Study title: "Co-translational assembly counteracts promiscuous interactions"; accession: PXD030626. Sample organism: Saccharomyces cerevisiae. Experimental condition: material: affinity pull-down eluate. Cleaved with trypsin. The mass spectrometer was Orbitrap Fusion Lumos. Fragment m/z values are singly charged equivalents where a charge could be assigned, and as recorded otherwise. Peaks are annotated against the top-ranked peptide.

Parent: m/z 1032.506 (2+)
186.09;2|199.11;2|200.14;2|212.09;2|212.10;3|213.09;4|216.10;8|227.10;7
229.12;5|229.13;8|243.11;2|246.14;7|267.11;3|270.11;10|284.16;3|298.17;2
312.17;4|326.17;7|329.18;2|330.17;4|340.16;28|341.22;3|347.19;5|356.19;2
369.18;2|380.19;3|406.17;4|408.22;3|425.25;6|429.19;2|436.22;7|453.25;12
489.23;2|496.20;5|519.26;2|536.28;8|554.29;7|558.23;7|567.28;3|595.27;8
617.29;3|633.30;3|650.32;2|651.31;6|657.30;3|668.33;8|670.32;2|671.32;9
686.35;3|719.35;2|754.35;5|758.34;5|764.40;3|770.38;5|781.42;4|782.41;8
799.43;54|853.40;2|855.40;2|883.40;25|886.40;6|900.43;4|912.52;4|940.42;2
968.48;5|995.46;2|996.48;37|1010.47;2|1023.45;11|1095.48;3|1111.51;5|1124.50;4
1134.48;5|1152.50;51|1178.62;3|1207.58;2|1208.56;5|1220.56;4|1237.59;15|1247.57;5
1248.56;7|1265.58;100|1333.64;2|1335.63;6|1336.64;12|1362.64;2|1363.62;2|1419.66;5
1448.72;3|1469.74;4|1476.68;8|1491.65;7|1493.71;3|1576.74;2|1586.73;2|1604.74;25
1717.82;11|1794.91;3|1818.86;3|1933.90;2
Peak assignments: {"b11": 1265.58, "y8": 799.43, "b10": 1152.50, "internal PGGQ": 340.16, "b15": 1604.74, "a11": 1237.59, "internal PGGQL": 453.25, "b9": 1023.45, "b16": 1717.82, "b3": 270.11, "internal TN": 216.10, "b14": 1476.68, "y8-NH3": 782.41, "b6": 595.27, "internal PE": 227.10, "internal PEV": 326.17, "internal PGGQLT": 554.29, "internal YQHE": 558.23, "y2": 246.14, "b11-NH3": 1248.56, "b8": 886.40, "internal PEVYQH": 754.35, "b7": 758.34, "y3": 347.19, "b5": 496.20, "b11-H2O": 1247.57, "y2-NH3": 229.12, "b13": 1419.66, "b10-H2O": 1134.48, "a10": 1124.50, "internal PD": 213.09, "y8-H2O": 781.42, "y9": 912.52, "y13": 1469.74, "y3-NH3": 330.17, "y11": 1178.62, "internal HEI": 380.19, "internal HE": 267.11, "y16": 1794.91, "internal PEVYQ": 617.29, "b11^2+": 633.30, "b17": 1818.86, "internal PGG": 212.10, "a6": 567.28, "b12": 1362.64, "a9": 995.46, "y3-H2O": 329.18, "internal PEVY": 489.23, "internal GQ": 186.09, "b15-H2O": 1586.73, "a15": 1576.74, "internal PE-CO": 199.11, "internal GGQ": 243.11, "internal YQH": 429.19}
Proposed peptide: GPDPEVYQHEIPGGQLTNL, confident
Elemental formula: C91H138N24O31
Theoretical neutral mass: 2062.9960 Da
Share of listed intensity explained: 68%
Bond coverage: 14 of 18
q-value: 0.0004
Neutral mass: 2062.997 Da
Stretches of unproven order: G1-D3, P4-E5, N18-L19